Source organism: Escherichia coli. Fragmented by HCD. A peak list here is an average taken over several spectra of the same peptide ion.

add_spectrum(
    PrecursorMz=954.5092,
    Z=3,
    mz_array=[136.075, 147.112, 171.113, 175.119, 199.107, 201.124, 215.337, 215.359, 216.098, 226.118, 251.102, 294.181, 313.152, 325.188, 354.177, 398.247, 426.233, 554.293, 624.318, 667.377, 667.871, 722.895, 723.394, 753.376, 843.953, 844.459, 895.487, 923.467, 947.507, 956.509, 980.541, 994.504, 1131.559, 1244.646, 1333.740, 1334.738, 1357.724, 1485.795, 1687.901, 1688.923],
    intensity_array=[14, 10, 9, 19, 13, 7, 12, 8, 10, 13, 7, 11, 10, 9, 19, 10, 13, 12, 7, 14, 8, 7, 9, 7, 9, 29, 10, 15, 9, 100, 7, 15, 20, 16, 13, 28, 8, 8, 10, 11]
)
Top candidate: YQRLFNKTPN[Deamidated]IQIIHAGLEC[Carbamidomethyl]GLFK (prob. 50%); YQRLFN[Deamidated]KTPNIQIIHAGLEC[Carbamidomethyl]GLFK (prob. 35%); something else (prob. 15%)
Annotation, taking the likeliest candidate:
956.509: y17^2+
1131.559: y10
1244.646: y11
994.504: y9
923.467: y8
136.075: Y immonium
199.107: internal TP
294.181: y2
147.112: y1
398.247: internal QRL
171.113: internal GL
947.507: y17-18^2+
1485.795: y13
1357.724: y12
753.376: y6
624.318: y5